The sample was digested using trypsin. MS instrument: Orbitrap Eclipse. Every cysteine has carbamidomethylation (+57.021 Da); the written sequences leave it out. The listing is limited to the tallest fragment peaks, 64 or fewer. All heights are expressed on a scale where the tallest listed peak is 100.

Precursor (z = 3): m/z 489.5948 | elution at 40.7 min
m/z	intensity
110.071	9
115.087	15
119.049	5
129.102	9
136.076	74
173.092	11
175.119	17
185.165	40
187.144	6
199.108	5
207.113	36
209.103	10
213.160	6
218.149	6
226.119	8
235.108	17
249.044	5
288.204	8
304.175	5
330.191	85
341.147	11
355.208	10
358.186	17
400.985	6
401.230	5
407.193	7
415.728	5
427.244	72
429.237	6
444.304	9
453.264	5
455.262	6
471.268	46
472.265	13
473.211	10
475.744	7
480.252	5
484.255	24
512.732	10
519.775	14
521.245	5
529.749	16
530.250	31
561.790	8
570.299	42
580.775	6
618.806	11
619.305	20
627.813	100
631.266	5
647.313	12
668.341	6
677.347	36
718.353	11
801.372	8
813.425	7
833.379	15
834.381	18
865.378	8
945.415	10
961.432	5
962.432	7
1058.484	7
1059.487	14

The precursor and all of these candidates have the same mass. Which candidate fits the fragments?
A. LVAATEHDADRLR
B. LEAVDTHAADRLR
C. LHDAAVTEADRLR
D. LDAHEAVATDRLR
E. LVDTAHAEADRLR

Option E: LVDTAHAEADRLR. b and y ions with a match: 6 for A, 4 for B, 4 for C, 4 for D and 11 for E.

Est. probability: 0.99
Fragment ions: 627.813: y11++, 570.299: y10++, 185.165: a2, 677.347: y12++, 484.255: y8++, 619.305: y11-NH3++, 175.119: y1, 519.775: y9++, 618.806: y11-H2O++, 110.071: imm(H), 444.304: y3, 561.790: y10-NH3++, 288.204: y2, 475.744: y8-NH3++, 813.425: y7-NH3, 429.237: b4, 668.341: y12-H2O++, 213.160: b2, 415.728: y7++
Probable co-eluting peptide: YAATPQDAYEHAK (3+, m/z 488.90): 218.149: y2, 235.108: b2, 355.208: y3, 407.193: b4, 647.313: y5, 718.353: y6, 833.379: y7, 961.432: y8, 1058.484: y9